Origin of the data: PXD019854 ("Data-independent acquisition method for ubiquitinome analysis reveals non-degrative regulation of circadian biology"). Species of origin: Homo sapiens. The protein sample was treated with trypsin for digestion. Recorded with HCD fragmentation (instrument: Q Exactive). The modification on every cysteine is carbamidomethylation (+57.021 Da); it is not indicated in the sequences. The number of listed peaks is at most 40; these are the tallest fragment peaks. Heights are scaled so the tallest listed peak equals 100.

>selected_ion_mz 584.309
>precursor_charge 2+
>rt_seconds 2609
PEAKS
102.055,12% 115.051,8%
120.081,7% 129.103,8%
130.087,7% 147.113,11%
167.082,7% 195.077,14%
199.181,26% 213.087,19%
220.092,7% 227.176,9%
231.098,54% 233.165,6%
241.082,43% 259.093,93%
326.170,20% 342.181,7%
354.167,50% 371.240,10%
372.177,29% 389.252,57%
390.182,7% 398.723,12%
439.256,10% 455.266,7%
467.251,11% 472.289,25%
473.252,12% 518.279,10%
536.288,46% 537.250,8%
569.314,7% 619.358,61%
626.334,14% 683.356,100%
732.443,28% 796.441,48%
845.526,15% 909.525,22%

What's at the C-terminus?
Lysine, written K.

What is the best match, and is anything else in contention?
EELLFM[Oxidation]K[GG]K
Confidence in the match: 0.98

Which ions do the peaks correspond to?
y4	683.356
b2	259.093
y4-CH4SO	619.358
y2	389.252
a2	231.098
b3-H2O	354.167
y5	796.441
y3	536.288
b2-H2O	241.082
b3	372.177
y5-CH4SO	732.443
internal LL-CO	199.181
y3-CH4SO	472.289
y6	909.525
y6-CH4SO	845.526
a1	102.055
y5++	398.723
y1	147.113
b4-H2O	467.251
y3-H2O	518.279
y2-H2O	371.240
internal LL	227.176
internal FM[Oxidation]K[GG]	537.250
y1-H2O	129.103
y4++	342.181
imm(F)	120.081
internal M[Oxidation]K[GG]	390.182
y1-NH3	130.087
y6++	455.266